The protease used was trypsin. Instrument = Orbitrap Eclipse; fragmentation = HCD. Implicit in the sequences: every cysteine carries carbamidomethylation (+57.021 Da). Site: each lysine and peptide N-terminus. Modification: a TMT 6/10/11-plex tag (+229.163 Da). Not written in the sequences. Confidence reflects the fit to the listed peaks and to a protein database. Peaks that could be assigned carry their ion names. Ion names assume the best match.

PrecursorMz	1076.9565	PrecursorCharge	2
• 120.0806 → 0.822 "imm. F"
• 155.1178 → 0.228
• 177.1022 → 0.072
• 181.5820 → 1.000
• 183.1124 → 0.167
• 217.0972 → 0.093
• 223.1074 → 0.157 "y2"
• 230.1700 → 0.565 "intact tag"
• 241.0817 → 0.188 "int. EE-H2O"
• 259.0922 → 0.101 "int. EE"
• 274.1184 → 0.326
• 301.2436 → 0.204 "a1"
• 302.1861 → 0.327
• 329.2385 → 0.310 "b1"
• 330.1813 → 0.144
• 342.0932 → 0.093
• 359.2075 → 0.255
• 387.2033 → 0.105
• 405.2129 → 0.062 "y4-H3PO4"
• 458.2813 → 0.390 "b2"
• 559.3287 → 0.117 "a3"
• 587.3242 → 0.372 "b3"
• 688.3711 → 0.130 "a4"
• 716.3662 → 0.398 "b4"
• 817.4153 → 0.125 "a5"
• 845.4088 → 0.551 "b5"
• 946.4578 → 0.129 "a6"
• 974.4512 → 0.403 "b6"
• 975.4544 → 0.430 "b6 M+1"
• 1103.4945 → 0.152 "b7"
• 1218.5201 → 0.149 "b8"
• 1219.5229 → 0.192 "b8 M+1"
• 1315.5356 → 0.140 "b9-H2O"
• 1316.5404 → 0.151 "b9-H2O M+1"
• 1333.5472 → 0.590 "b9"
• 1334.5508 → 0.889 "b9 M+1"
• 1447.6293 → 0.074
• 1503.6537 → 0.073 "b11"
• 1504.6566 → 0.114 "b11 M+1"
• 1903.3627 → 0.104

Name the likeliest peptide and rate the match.
VEEEEEEDDLGFS(ph)LFG [99%]

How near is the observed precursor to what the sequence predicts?
The theoretical value, m/z 1076.9561, yields a relative error of +0.4 ppm.

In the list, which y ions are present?
y2.